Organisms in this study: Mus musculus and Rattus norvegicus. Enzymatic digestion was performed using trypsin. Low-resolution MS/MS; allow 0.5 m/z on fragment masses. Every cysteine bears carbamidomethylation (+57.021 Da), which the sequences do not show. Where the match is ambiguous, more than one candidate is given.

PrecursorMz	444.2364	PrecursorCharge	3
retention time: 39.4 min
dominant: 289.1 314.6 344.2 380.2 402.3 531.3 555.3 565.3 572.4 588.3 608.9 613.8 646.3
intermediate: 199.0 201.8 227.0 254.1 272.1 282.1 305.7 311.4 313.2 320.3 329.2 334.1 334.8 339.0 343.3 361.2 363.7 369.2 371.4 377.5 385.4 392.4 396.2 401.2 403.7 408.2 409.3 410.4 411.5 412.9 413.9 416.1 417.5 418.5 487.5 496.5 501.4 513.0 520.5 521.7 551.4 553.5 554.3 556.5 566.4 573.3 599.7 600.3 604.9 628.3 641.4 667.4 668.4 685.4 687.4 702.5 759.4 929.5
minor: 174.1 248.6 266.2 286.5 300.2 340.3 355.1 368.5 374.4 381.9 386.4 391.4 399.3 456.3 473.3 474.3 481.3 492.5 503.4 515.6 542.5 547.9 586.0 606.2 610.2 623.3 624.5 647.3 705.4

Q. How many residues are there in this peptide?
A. 11 residues in total.

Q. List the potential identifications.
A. NSKIEIS[+27.9949]ELNR
Confidence in the match: fairly confident
Runners-up: -

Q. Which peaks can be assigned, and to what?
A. 174.1 is a2+; 201.8 is y3++; 289.1 is y2+; 313.2 is b3-NH3+; 314.6 is y5-H2O++; 377.5 is y9+++; 380.2 is y6++; 401.2 is b7++; 402.3 is y3+; 501.4 is y8++; 513.0 is b9-H2O++; 531.3 is y4+; 554.3 is b5-H2O+; 555.3 is b5-NH3+; 565.3 is y9++; 572.4 is b5+; 573.3 is b5+ M+1; 608.9 is y10++; 628.3 is y5-H2O+; 646.3 is y5+; 647.3 is y5+ M+1; 668.4 is b6-NH3+; 685.4 is b6+; 759.4 is y6+; 929.5 is b8+

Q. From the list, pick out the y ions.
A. y2, y3, y4, y5, y6, y8, y9 and y10.

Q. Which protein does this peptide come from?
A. Keratin, type II cytoskeletal 1 (KRT1, P04264, Homo sapiens), residues 393 to 403.

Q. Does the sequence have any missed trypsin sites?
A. 1, located after K3.